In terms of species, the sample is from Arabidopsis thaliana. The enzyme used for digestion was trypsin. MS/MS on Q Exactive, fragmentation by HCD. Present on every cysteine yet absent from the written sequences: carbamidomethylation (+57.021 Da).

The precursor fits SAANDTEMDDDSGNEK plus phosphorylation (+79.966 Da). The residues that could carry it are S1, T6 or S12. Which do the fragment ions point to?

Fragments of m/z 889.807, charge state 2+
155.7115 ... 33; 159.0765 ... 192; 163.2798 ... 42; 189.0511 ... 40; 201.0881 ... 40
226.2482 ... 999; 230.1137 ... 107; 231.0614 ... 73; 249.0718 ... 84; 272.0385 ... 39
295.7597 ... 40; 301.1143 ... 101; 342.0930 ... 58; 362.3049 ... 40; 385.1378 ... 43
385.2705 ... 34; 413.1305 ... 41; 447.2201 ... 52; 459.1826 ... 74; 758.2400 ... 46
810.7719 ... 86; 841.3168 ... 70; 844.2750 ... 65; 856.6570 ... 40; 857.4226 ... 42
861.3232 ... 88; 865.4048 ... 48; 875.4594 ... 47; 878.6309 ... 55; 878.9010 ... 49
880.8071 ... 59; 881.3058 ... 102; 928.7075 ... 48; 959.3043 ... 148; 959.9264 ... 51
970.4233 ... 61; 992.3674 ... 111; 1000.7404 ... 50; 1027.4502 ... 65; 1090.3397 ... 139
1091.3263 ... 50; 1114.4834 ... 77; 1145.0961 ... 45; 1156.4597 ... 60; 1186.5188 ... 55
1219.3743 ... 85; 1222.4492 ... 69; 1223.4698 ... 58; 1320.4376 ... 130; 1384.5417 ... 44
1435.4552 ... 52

S12 is the site: SAANDTEMDDDS[Phospho]GNEK. The observation of y8 at 959.3043, y9 at 1090.3397 and y10 at 1219.3743 is consistent with S12 and inconsistent with T6. On the basis of b2 at 159.0765, y8 at 959.3043 and y9 at 1090.3397, the site that fits is S12, not S1.

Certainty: confident
Ion assignments:
  447.2201 y4
  844.2750 y7
  959.3043 y8
  1090.3397 y9
  1219.3743 y10
  1320.4376 y11
  1435.4552 y12
  810.7719 y14(2+)
  159.0765 b2
  230.1137 b3
  459.1826 b5
  861.3232 y8-98
  992.3674 y9-98
  1222.4492 y11-98
  880.8071 prec-18(2+)
  301.1143 AND internal
  881.3058 prec-18(2+) iso1